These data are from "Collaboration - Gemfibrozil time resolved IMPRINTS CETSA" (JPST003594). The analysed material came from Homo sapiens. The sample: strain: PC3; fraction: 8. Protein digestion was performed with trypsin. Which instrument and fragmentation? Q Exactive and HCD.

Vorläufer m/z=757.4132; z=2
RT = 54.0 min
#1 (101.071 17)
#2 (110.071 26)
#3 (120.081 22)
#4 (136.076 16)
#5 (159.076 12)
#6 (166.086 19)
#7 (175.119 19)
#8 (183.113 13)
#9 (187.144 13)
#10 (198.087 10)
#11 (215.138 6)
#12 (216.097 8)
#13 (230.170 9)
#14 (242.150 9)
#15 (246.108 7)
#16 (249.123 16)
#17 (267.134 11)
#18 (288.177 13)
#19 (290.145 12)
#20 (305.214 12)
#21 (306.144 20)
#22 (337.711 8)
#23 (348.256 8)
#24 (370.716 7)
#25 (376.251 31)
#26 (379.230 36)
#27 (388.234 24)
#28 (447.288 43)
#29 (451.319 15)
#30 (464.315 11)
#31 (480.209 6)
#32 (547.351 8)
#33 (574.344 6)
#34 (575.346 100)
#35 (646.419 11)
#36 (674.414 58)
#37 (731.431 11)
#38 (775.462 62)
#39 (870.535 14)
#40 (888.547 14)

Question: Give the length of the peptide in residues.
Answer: It has 12 residues.

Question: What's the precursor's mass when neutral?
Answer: 1512.812 Da, calculated as (m/z − 1.00728) × 2.

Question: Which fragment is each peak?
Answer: 575.346: b3 | 775.462: b5 | 674.414: b4 | 447.288: b2 | 376.251: b1 | 120.081: imm(F) | 306.144: y3-H2O | 166.086: y1 | 101.071: imm(Q) | 249.123: y2-H2O | 870.535: b6-H2O | 888.547: b6 | 187.144: TI-CO internal | 305.214: tag ion | 159.076: GT internal | 267.134: y2 | 646.419: a4 | 198.087: QS-H2O internal | 242.150: IQ internal | 547.351: a3 | 216.097: QS internal | 348.256: a1 | 246.108: SGT internal | 480.209: y5-H2O | 215.138: TI internal

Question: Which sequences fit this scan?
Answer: [+304.2071]-AAQVTIQSSGTF
ID confidence: confident, 99%

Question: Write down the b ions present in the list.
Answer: b1, b2, b3, b4, b5 and b6.

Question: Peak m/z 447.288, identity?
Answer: The peak at m/z 447.288 belongs to b2, i.e. the first 2 residues (AA), charge 1+.